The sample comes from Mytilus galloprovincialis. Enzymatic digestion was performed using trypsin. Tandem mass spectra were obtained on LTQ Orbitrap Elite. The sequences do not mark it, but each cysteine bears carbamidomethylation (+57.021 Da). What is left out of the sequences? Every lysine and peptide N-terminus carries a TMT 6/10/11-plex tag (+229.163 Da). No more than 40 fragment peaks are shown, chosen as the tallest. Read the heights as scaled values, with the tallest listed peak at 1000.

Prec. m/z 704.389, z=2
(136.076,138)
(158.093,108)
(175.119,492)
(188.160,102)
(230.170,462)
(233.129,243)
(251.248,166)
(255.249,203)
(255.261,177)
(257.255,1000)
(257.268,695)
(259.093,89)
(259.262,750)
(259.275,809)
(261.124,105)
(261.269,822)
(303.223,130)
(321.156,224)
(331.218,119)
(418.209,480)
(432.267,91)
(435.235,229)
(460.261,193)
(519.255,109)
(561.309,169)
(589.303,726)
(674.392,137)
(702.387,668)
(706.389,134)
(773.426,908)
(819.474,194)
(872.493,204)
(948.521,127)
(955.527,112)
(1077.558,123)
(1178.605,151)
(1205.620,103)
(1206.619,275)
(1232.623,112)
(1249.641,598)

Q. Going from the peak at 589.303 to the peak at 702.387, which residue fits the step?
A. The step is 113.084; leucine or isoleucine (L/I) has residue mass 113.084 and matches it.

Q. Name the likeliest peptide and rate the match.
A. TEEIAVTPYR - very strong, 99%

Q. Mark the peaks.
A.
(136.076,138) imm. Y
(158.093,108) y1-NH3
(175.119,492) y1
(188.160,102) n/a
(230.170,462) whole tag
(233.129,243) internal PY-CO
(251.248,166) n/a
(255.249,203) n/a
(255.261,177) n/a
(257.255,1000) n/a
(257.268,695) n/a
(259.093,89) internal EE
(259.262,750) n/a
(259.275,809) n/a
(261.124,105) internal PY
(261.269,822) n/a
(303.223,130) a1
(321.156,224) y2-NH3
(331.218,119) b1
(418.209,480) y3-NH3
(432.267,91) a2
(435.235,229) y3
(460.261,193) b2
(519.255,109) y4-NH3
(561.309,169) a3
(589.303,726) b3
(674.392,137) a4
(702.387,668) b4
(706.389,134) y6
(773.426,908) b5
(819.474,194) y7
(872.493,204) b6
(948.521,127) y8
(955.527,112) b7-H2O
(1077.558,123) y9
(1178.605,151) n/a
(1205.620,103) n/a
(1206.619,275) n/a
(1232.623,112) n/a
(1249.641,598) n/a